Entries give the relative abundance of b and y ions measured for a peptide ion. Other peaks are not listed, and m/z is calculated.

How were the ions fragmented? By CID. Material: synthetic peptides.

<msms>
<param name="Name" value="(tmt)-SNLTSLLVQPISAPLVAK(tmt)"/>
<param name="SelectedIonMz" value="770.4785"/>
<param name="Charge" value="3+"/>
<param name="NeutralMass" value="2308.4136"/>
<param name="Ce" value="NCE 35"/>
<mz_array>1553.910 1482.873 1395.841 1252.783 1185.704 1124.724 1057.646 1027.671 997.117 958.577 940.095 914.587 883.553 845.493 833.029 827.555 789.513 756.518 732.971 732.409 676.429 659.465 645.377 626.895 562.866 546.381 544.329 514.339 457.797 447.313 431.245 414.281 378.763 376.276</mz_array>
<intensity_array>7.0 1.0 1.0 6.0 53.0 40.0 34.0 6.0 3.0 24.0 2.0 16.0 3.0 23.0 4.0 26.0 3.0 100.0 12.0 7.0 8.0 8.0 8.0 24.0 47.0 10.0 3.0 4.0 5.0 20.0 2.0 16.0 13.0 21.0</intensity_array>
<assignment>"b13" "b12" "b11" "y10" "b9" "y9" "b8" "y8" "y17++" "b7" "y16++" "y7" "y15++" "b6" "y14++" "y6" "y13++" "y5" "y12++" "b5" "y11++" "y4" "b4" "y10++" "y9++" "y3" "b3" "y8++" "y7++" "y2" "b2" "y6++" "y5++" "y1"</assignment>
</msms>

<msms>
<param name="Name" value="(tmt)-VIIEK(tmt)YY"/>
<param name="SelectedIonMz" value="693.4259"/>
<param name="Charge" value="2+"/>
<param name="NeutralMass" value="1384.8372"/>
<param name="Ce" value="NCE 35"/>
<mz_array>1057.613 1041.707 944.529 831.445 702.402 602.889 555.407 529.310 521.357 472.768 442.323 416.226 345.145 329.239</mz_array>
<intensity_array>86.0 1.0 57.0 42.0 37.0 100.0 30.0 3.0 95.0 12.0 52.0 1.0 1.0 63.0</intensity_array>
<assignment>"y6" "b5" "y5" "y4" "y3" "b6++" "b3" "y6++" "b5++" "y5++" "b2" "y4++" "y2" "b1"</assignment>
</msms>

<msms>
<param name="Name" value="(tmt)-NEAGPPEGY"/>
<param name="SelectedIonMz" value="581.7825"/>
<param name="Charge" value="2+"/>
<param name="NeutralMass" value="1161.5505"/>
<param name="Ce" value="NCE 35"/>
<mz_array>981.484 924.462 819.352 795.420 698.367 690.309 619.272 601.314 562.251 544.293 473.256 465.198 368.145 344.213 239.103 182.081</mz_array>
<intensity_array>25.0 55.0 4.0 5.0 19.0 15.0 50.0 100.0 74.0 64.0 17.0 16.0 1.0 3.0 25.0 8.0</intensity_array>
<assignment>"b8" "b7" "y8" "b6" "b5" "y7" "y6" "b4" "y5" "b3" "b2" "y4" "y3" "b1" "y2" "y1"</assignment>
</msms>

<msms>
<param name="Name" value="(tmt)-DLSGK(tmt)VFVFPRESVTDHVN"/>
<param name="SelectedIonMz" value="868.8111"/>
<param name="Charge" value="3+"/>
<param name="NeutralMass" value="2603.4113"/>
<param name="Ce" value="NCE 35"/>
<mz_array>1300.628 1187.152 1153.560 1130.618 1118.623 1074.076 1061.109 1056.507 1010.585 961.051 917.535 853.014 773.886 771.363 726.437 652.903 603.368 529.834 480.300 369.188 345.197</mz_array>
<intensity_array>3.1 18.7 3.1 12.5 100.0 3.1 6.2 3.1 9.4 3.1 9.4 3.1 3.1 6.2 18.7 15.6 15.6 9.4 6.2 6.2 6.2</intensity_array>
<assignment>"y11" "b17++" "y10" "y18++" "b16++" "y17++" "b15++" "y9" "b14++" "b13++" "b12++" "b11++" "y13++" "y7" "b9++" "b8++" "b7++" "b6++" "b5++" "y3" "b1"</assignment>
</msms>

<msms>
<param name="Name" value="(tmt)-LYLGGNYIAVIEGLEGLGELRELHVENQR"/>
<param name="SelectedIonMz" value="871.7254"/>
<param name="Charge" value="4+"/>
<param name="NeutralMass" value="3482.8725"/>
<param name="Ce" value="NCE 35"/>
<mz_array>1406.824 1351.752 1295.210 1293.740 1237.672 1194.672 1181.130 1145.611 1123.635 1103.927 1039.535 1024.517 1023.227 1010.551 993.528 980.213 975.014 947.190 895.474 889.961 847.488 825.440 787.756 782.390 764.077 740.387 733.445 731.054 711.876 676.423 650.345 645.331 619.402 590.813 550.629 546.263 506.318 448.241 417.220 343.254</mz_array>
<intensity_array>4.0 3.0 12.0 15.0 16.0 18.0 78.0 48.0 12.0 1.0 39.0 1.0 3.0 37.0 1.0 4.0 100.0 11.0 2.0 26.0 26.0 33.0 9.0 6.0 8.0 22.0 3.0 8.0 6.0 3.0 2.0 4.0 5.0 3.0 1.0 2.0 13.0 1.0 2.0 1.0</intensity_array>
<assignment>"b11" "b23++" "b22++" "b10" "y22++" "b9" "y21++" "y20++" "b8" "b28+++" "y18++" "y8" "b26+++" "b7" "y27+++" "b25+++" "y17++" "b24+++" "y7" "y15++" "b6" "y14++" "y21+++" "y6" "y20+++" "y12++" "b5" "y19+++" "y11++" "b4" "y17+++" "y5" "b3" "y9++" "y14+++" "y4" "b2" "y7++" "y3" "b1"</assignment>
</msms>

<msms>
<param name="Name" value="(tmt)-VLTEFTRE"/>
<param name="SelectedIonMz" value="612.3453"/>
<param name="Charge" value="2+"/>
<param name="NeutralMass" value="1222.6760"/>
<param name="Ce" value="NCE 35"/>
<mz_array>920.529 895.452 819.481 782.368 681.320 672.413 552.278 543.370 538.819 442.323 405.209 341.164 329.239 304.162</mz_array>
<intensity_array>28.0 82.0 51.0 36.0 11.0 100.0 73.0 21.0 99.0 29.0 7.0 1.0 46.0 3.0</intensity_array>
<assignment>"b6" "y7" "b5" "y6" "y5" "b4" "y4" "b3" "b7++" "b2" "y3" "y5++" "b1" "y2"</assignment>
</msms>